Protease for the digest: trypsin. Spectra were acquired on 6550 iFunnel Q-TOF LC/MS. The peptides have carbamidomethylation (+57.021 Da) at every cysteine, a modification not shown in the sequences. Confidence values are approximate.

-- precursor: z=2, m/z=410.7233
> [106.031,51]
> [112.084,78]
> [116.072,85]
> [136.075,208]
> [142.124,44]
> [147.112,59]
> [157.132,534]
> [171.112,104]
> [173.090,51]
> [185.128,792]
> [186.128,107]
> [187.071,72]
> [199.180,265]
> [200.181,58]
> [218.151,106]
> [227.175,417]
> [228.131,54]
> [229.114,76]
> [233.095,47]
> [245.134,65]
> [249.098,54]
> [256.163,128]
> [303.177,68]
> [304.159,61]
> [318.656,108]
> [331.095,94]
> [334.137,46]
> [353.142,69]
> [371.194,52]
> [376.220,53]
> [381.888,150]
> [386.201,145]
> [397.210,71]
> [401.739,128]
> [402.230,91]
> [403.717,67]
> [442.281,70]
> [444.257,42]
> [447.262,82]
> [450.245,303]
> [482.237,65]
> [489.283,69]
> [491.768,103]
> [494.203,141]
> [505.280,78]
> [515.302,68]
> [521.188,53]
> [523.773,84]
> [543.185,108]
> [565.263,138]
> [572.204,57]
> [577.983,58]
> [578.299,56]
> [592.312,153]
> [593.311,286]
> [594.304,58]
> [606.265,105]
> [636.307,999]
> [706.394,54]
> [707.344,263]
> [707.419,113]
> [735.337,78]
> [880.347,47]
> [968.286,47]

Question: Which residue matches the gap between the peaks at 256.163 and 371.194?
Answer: The gap comes to 115.031. The residue that fits is aspartate (D), residue mass 115.027.

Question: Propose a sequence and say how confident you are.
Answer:
* LAADFQR - 0.90

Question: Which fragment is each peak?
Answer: a2+ 157.132, b2+ 185.128, internal-AD 187.071, b3+ 256.163, y2+ 303.177, y5++ 318.656, internal-ADF 334.137, b4+ 371.194, y3+ 450.245, y4+ 565.263, y5+ 636.307, y6+ 707.344

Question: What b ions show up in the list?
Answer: b2, b3 and b4.

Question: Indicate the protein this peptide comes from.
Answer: E3 UFM1-protein ligase 1 (UFL1, O94874), residues 11 to 17.

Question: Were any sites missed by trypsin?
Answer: Count: 0.